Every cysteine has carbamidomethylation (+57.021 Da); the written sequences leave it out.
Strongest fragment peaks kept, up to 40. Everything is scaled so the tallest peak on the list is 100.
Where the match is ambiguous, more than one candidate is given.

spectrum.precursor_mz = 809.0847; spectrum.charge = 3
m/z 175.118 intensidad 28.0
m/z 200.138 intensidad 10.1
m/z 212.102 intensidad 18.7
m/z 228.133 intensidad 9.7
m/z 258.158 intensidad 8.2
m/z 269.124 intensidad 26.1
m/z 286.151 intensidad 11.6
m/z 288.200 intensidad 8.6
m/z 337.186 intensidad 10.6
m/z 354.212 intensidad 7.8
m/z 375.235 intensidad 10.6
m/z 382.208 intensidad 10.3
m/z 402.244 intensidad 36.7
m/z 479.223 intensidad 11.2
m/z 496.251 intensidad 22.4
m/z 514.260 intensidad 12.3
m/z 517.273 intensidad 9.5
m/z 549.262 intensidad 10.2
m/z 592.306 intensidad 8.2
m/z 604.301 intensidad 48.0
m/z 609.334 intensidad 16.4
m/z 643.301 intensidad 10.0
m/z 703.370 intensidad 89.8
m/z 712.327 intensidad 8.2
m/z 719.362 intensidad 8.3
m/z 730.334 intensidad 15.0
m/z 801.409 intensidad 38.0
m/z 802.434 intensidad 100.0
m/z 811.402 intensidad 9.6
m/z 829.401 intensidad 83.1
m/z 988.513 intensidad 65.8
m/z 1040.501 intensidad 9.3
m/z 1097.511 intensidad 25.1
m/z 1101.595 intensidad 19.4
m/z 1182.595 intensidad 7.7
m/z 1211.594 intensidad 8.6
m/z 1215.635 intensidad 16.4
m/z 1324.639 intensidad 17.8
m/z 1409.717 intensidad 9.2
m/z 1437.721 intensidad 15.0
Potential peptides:
  IREDESVPNGLNLWVVSDNLR [0.99]
Mods: none; Chemical formula: C105H169N31O35; Monoisotopic mass: 2424.2397 Da; Precursor mass error: -3.1 ppm; Backbone bonds with an ion: 16 of 20
Ion assignments:
175.118,y1
200.138,internal-LN-CO
212.102,internal-PN
228.133,internal-LN
269.124,internal-PNG
286.151,internal-RE
288.200,y2
382.208,b3-NH3
402.244,y3
496.251,b4-H2O
514.260,b4
517.273,y4
549.262,b10 2+
604.301,y5
609.334,internal-PNGLNL
643.301,b5
703.370,y6
712.327,b6-H2O
719.362,b13 2+
730.334,b6
801.409,a7
802.434,y7
811.402,b7-H2O
829.401,b7
988.513,y8
1040.501,b9
1097.511,b10
1101.595,y9
1215.635,y10
1324.639,b12
1437.721,b13

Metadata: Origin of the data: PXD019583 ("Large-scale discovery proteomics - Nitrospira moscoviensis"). Material from Nitrospira moscoviensis was analysed. Conditions of this sample: run type: fraction series; strain: M-1; genome: NZ_CP011801.1; material: cells; medium: NOB mineral salts medium with nitrite; setting: membrane bioreactor, steady state; extract: soluble protein fraction, high pH reversed-phase fractionated; fraction: high pH fraction 6. The sample was digested using trypsin. The peptides were measured on Q Exactive.